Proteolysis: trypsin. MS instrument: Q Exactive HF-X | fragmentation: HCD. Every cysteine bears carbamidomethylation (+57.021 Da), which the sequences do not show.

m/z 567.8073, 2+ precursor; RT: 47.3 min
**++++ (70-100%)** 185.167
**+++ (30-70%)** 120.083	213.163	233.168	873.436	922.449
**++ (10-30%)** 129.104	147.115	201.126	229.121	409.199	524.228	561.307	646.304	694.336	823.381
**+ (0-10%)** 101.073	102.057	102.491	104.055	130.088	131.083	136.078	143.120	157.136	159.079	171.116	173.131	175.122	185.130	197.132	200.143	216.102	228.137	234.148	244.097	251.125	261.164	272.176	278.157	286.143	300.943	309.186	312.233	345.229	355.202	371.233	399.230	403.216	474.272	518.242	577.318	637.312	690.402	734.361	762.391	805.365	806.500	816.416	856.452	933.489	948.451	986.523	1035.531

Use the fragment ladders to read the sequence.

The 2+ precursor ion, m/z 567.8073, has neutral mass 1133.600 Da.

Beginning at water plus a proton (19.018), read the y ions from the C-terminus:
y1 147.115: +128.097 = K
y2 278.157: +131.042 = M
y3 409.199: +131.042 = M
y4 524.228: +115.029 = a mass that would fit D
y5 637.312: +113.084 = L/I
y6 694.336: +57.024 = G
y7 823.381: +129.045 = E
y8 922.449: +99.068 = V
y9 1035.531: +113.082 = L/I
From the final y ion to the whole peptide (MH+): 99.08 = V

Here is the b series, read from the N-terminus and starting from a proton (1.007):
b2 213.163: +212.156 = possibly L/I + V
b3 312.233: +99.070 = V

That gives VLVEGL(115.029 Da)MMK; these steps do not settle the rest. Mass does not tell L from I, so L stands for either.

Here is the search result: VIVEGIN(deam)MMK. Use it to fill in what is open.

- N(deam): calculated 115.027, observed 115.029
Its calculated mass is 1133.582 Da, and the precursor gives 1133.600.

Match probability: 99%
Matched peaks:
- 102.057: imm(E)
- 104.055: imm(M)
- 129.104: y(1)-H2O
- 130.088: y(1)-NH3
- 143.120: internal GI-CO
- 147.115: y(1)
- 171.116: internal GI
- 185.167: a(2)
- 201.126: internal VE-CO
- 213.163: b(2)
- 229.121: internal VE
- 278.157: y(2)
- 286.143: internal VEG
- 312.233: b(3)
- 399.230: internal IVEG
- 409.199: y(3)
- 524.228: y(4)
- 637.312: y(5)
- 694.336: y(6)
- 805.365: y(7)-H2O
- 823.381: y(7)
- 922.449: y(8)
- 1035.531: y(9)